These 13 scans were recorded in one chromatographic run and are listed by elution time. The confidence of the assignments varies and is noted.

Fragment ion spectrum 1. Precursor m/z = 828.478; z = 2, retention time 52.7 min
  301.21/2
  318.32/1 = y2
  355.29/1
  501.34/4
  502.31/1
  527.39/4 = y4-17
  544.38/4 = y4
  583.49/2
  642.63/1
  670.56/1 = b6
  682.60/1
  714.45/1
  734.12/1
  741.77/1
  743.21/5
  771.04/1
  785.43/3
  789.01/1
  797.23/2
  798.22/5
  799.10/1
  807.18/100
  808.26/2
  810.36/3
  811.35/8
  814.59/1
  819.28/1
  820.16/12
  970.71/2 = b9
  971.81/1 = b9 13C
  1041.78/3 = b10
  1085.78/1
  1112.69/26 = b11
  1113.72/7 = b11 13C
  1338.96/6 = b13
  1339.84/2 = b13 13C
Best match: ISLSIRATQAAPEK(+43.01)K (confidence 0.75); ISLSIRATQAAPEKK(+43.01) (confidence 0.15)
Localization is not certain.
Organism: Bacillus subtilis

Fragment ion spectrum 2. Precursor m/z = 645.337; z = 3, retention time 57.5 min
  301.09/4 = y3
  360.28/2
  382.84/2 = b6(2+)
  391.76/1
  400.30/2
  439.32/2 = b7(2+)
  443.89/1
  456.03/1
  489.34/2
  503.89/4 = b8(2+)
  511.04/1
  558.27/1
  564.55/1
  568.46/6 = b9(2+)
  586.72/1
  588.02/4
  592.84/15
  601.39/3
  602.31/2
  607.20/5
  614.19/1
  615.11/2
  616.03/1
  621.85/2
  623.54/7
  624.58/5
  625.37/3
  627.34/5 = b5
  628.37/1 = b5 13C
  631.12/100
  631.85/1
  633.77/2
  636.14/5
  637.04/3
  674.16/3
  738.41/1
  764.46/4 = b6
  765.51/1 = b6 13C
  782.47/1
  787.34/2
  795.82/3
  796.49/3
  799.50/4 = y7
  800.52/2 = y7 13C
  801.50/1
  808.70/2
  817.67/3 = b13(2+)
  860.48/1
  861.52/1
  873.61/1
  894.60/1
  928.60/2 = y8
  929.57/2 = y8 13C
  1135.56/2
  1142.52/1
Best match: DIRIEHIEEPK(+43.01)TEPGK (confidence 0.40)

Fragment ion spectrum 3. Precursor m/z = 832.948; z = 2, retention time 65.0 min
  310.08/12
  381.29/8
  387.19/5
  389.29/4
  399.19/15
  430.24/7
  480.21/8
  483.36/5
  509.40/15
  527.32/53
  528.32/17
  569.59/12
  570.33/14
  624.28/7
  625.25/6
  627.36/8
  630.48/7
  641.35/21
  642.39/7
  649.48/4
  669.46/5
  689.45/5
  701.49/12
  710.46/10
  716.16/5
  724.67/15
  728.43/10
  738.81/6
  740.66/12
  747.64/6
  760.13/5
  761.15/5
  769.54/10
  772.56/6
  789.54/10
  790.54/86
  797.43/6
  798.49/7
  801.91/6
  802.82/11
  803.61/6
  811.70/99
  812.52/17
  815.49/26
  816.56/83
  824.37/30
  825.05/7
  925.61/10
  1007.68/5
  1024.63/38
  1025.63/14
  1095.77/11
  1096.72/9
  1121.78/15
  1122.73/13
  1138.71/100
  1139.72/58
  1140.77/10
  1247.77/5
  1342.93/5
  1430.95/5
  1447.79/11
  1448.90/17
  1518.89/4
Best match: no reliable match

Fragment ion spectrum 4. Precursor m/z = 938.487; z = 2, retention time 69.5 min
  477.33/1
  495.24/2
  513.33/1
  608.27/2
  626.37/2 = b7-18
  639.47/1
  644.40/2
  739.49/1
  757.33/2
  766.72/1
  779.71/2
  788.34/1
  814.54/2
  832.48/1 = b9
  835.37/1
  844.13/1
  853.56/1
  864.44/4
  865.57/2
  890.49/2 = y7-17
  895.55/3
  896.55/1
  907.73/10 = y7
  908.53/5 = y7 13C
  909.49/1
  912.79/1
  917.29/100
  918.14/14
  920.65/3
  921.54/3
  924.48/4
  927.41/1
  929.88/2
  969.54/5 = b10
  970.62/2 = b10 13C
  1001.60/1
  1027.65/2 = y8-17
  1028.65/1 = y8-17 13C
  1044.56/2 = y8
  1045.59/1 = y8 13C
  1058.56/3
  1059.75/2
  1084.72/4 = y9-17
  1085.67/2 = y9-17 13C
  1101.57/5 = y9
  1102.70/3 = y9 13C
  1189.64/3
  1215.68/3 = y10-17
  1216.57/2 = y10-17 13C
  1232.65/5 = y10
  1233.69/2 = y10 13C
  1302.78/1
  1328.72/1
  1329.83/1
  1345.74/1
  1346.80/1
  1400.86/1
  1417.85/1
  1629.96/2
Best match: STLSAAIMGHPK(+43.01)YEVTK (confidence 0.85)
Organism: Bacillus subtilis
Residues whose order the peaks leave open: S1-I7, P11-K17

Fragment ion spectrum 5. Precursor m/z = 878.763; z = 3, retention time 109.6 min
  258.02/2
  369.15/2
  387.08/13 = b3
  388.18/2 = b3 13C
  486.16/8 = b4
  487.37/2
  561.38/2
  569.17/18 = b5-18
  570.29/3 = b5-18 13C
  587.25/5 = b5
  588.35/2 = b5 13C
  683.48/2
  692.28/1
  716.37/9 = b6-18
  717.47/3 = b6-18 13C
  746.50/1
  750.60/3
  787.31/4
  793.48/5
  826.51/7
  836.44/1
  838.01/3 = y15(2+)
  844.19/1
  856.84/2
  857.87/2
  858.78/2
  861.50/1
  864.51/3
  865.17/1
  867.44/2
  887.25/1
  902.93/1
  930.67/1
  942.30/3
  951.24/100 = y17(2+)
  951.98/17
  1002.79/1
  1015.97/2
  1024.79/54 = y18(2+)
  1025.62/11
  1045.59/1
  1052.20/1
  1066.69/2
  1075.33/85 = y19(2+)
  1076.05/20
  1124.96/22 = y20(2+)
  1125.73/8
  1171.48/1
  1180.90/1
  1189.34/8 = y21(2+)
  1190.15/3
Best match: (+43.01)-DVEVTFPEEYHAEDLAGKPAVFK (confidence 0.85)
Organism: Bacillus subtilis
Residues whose order the peaks leave open: D1-V2, P7-E8, E9-K23

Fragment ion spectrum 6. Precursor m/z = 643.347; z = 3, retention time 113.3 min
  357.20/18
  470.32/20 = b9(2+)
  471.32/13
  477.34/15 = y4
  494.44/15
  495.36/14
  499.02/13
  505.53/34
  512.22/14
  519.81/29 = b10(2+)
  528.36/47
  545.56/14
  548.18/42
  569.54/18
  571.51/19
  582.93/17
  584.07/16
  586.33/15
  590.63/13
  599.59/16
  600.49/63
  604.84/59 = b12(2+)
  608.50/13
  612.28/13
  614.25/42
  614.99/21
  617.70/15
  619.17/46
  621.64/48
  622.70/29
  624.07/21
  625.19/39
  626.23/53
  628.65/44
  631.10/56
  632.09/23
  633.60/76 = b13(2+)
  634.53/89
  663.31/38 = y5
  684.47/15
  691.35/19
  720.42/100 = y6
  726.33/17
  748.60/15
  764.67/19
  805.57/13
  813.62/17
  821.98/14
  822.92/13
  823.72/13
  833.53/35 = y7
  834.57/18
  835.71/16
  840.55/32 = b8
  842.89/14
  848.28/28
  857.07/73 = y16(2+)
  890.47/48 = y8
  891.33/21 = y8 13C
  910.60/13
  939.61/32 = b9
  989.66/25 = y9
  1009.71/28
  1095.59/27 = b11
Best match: TNPGLSK(+43.01)VVVGLGWDTNK (confidence 0.50); (+43.01)-TNPGLSKVVVGLGWDTNK (confidence 0.25)
Localization is not certain.

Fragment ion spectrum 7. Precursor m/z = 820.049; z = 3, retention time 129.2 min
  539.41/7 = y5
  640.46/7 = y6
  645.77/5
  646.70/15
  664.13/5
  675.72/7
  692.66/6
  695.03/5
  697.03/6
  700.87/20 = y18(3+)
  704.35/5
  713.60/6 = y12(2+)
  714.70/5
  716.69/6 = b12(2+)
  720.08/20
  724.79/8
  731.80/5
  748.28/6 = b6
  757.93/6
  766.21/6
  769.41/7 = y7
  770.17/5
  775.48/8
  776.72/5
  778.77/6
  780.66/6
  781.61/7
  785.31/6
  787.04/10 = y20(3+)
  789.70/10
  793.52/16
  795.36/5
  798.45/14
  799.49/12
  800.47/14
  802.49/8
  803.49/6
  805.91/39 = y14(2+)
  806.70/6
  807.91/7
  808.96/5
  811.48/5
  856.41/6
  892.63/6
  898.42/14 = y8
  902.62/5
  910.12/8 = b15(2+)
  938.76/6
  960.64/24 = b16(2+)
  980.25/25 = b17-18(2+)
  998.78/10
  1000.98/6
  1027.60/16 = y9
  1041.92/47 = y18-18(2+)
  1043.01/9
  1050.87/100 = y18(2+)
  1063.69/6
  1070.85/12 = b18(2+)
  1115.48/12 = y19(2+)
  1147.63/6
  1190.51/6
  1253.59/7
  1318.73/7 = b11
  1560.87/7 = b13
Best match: (+43.01)-GEEPEYTALRELEEETGYTAK (confidence 0.70)

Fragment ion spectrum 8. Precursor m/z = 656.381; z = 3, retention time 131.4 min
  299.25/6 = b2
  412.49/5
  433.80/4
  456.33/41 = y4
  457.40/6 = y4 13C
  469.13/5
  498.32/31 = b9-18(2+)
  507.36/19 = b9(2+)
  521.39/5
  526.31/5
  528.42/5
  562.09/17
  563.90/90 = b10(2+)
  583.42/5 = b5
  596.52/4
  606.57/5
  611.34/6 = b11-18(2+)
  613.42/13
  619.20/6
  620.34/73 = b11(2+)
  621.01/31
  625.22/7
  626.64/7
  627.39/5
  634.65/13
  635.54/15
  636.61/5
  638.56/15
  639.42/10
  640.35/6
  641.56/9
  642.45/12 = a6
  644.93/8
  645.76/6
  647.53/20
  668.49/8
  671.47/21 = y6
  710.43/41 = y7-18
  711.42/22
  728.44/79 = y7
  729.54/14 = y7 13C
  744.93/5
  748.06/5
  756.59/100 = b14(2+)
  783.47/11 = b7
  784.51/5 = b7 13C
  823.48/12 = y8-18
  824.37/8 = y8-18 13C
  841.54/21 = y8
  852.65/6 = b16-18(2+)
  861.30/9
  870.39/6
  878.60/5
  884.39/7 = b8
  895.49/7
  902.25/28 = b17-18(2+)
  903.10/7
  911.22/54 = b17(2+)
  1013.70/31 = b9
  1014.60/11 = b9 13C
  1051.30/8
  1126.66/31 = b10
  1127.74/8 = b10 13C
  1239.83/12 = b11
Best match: (+43.01)-VRVANSITELIGNTPIVK (confidence 0.75)

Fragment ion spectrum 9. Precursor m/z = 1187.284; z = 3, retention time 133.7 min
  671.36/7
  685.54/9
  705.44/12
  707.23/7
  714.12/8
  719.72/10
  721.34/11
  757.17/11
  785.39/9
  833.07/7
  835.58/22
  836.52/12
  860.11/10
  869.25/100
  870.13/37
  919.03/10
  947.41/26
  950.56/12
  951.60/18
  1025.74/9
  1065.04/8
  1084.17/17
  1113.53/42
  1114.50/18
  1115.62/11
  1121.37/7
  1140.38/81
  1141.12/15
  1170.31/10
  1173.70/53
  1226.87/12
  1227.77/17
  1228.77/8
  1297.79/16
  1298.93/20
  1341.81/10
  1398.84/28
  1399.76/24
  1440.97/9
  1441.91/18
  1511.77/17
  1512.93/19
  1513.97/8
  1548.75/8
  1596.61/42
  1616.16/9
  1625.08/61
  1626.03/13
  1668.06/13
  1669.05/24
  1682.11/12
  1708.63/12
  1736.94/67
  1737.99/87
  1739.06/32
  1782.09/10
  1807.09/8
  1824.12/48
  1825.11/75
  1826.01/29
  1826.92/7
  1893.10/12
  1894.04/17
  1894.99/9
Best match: unidentified

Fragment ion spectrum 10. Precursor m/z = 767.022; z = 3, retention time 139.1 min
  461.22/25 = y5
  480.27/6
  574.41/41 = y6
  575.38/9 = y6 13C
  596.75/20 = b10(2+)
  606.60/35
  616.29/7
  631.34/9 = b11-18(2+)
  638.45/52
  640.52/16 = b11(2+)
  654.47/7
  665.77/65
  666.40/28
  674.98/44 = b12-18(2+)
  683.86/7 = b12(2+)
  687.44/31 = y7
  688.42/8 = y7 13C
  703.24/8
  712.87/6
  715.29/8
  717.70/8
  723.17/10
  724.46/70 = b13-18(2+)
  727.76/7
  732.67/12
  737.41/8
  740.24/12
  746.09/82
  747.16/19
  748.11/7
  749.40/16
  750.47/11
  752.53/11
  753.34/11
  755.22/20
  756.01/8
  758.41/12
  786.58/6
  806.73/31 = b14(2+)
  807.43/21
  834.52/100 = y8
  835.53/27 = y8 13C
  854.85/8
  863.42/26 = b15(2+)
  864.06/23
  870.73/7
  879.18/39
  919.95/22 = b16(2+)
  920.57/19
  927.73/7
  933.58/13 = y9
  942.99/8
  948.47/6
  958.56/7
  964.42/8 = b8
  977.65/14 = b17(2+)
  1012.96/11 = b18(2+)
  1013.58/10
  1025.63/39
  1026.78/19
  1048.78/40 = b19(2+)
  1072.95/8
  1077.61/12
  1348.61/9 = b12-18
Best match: (+57.02)-YDGGHDFDLDSSVFLLDAAGK (confidence 0.45); YDGGH(+57.02)DFDLDSSVFLLDAAGK (confidence 0.10)
Localization is not certain.

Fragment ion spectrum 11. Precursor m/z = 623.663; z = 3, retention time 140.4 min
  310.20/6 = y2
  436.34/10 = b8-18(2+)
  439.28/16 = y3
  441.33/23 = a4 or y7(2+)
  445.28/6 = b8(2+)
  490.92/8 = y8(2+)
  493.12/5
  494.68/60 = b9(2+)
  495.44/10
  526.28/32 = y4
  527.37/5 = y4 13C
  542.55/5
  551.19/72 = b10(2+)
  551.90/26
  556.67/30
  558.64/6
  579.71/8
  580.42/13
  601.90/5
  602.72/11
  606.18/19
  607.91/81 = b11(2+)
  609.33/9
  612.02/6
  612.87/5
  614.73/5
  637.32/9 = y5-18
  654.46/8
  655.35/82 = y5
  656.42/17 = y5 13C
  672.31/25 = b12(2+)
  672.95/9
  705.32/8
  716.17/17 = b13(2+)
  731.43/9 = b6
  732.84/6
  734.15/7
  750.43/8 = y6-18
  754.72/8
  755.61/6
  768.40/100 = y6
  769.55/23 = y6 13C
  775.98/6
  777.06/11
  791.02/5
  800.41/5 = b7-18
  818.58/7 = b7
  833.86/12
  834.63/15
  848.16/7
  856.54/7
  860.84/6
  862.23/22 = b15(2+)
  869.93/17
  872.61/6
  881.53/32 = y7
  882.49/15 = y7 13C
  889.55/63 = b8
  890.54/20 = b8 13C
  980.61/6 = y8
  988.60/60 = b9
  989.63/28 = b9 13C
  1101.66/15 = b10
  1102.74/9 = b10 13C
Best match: (+43.01)-AVVRDFSAVLLESEYK (confidence 0.60)

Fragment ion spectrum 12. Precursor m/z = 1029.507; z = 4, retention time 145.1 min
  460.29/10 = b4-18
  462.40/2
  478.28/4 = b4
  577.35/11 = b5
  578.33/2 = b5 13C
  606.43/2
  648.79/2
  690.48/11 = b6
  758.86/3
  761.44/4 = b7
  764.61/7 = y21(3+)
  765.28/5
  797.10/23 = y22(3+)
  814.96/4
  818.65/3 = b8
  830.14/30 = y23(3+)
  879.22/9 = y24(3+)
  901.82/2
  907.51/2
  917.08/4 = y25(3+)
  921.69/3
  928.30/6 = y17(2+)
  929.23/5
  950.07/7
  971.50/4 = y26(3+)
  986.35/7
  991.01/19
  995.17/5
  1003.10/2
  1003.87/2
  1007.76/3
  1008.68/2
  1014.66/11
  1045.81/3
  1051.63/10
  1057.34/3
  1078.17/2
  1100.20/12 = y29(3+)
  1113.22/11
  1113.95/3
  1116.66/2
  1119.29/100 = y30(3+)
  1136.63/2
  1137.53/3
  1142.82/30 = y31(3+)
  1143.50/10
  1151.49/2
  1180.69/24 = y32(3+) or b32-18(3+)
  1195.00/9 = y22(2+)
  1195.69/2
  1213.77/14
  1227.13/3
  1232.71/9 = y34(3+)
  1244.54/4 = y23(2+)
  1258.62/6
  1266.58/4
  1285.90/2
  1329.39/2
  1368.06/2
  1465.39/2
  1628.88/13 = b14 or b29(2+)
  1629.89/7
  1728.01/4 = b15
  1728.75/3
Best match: (+43.01)-LYTGVLAGEQEYNFVPHVTVGQNLSDDEHSDVLGQLK (confidence 0.40)

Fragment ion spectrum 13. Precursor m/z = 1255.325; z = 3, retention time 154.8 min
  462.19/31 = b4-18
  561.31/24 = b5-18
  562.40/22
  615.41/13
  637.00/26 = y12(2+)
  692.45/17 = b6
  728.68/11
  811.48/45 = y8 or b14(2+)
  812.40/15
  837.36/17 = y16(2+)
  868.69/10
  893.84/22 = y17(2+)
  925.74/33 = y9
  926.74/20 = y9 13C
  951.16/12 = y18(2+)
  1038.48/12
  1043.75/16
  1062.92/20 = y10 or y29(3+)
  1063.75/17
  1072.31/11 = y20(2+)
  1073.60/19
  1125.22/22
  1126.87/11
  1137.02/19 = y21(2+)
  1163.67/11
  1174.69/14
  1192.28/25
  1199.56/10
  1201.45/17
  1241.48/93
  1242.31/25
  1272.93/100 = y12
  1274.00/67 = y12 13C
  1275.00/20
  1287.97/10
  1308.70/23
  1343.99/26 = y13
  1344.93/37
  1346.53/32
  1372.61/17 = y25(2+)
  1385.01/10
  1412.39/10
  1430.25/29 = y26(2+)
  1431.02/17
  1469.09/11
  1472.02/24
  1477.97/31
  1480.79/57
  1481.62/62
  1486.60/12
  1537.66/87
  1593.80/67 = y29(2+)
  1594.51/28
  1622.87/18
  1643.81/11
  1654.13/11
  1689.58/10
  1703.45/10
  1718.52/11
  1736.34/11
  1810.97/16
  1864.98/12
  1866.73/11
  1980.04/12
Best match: (+43.01)-FSDSVLLTDETIKEIEDISELAPLHNPANIVGIK (confidence 0.35)

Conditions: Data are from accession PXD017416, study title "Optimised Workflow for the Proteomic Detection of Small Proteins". The biological material was derived from Bacillus subtilis subsp. subtilis str. 168. Conditions of this sample: strain: 168 trp+; material: cells; extract: Lys-C digest; method: LTQ Orbitrap Elite, CID. Peptide fragmentation: CID. Fragment masses are of low resolution, good to about 0.5 m/z.